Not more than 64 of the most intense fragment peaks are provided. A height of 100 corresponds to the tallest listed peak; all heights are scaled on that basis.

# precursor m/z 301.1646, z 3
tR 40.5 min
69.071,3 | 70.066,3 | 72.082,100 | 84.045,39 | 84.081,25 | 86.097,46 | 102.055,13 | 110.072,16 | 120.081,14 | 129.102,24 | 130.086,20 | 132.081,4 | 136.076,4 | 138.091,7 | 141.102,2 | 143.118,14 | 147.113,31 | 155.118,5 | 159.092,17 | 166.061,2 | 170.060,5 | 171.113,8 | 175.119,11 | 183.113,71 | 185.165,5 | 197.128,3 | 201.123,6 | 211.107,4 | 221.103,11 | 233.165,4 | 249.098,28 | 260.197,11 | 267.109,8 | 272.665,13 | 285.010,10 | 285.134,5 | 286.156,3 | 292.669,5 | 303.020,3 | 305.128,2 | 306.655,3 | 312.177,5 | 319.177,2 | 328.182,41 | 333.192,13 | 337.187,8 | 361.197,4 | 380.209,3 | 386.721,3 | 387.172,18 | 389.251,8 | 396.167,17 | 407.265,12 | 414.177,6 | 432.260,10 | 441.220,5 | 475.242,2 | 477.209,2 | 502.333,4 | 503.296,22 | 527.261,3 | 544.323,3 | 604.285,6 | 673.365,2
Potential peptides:
* EVEHFLK, secure
Modified residues: none
Precursor mass error: +1.6 ppm
Share of listed intensity explained: 62%
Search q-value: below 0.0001
Residues whose order the peaks leave open: none
Peak annotations:
147.113: y_1 +K
260.197: y_2 +L
407.265: y_3 +F
544.323: y_4 +H
272.665: y_4++
673.365: y_5 +E
337.187: y_5++
386.721: y_6++ +V
129.102: y_1-H2O
130.086: y_1-NH3
328.182: y_5-H2O++
211.107: b_2-H2O
477.209: b_4-H2O
102.055: a_1
201.123: a_2
249.098: int. EH-H2O
267.109: int. EH
285.134: int. HF
396.167: int. EHF-H2O
414.177: int. EHF
527.261: int. EHFL
72.082: immonium V
84.045: immonium E-H2O
84.081: immonium K-NH3
86.097: immonium L/I
110.072: immonium H
120.081: immonium F

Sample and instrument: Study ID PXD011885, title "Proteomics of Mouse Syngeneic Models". Sample source (organism): Mus musculus. Experimental condition: strain: CT26; tumor type: colorectal cancer; extract: membrane-enriched fraction. The peptides come from proteins digested with trypsin. For these measurements the instrument was Q Exactive and fragmentation was done by HCD.